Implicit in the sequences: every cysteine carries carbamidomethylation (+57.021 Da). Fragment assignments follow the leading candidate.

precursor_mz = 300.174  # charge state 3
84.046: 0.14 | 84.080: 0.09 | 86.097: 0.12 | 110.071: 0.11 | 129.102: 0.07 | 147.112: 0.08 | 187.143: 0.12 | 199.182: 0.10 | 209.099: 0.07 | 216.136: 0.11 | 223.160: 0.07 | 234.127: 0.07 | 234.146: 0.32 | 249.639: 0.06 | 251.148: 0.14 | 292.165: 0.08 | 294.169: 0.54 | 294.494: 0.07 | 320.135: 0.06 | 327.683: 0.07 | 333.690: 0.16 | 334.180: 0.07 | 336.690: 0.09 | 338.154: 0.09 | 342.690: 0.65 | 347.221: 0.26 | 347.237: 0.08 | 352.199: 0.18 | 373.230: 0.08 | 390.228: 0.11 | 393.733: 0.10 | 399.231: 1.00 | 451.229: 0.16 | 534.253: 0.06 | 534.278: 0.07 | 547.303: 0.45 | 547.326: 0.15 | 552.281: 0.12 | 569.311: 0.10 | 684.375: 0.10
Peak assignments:
immonium E-H2O: 84.046
immonium K-NH3: 84.080
immonium L/I: 86.097
immonium H: 110.071
y1-H2O: 129.102
y1: 147.112
a2: 187.143
y2-H2O: 216.136
y2: 234.146
prec-H2O 3+: 294.169
prec-NH3 3+: 294.494
y6-NH3 2+: 334.180
y6 2+: 342.690
b3: 352.199
y7-H2O 2+: 390.228
y7 2+: 399.231
internal IHAE: 451.229
y5: 547.303
b5: 552.281
y6: 684.375
First choice: TIHAELSK
Assignment confidence: 0.90
Observed mass: 897.500 Da

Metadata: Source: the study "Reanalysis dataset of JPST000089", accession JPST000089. The sample under study is from Homo sapiens. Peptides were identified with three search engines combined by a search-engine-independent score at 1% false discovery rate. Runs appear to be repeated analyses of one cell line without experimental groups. For digestion, trypsin was used. Recorded on TripleTOF 5600.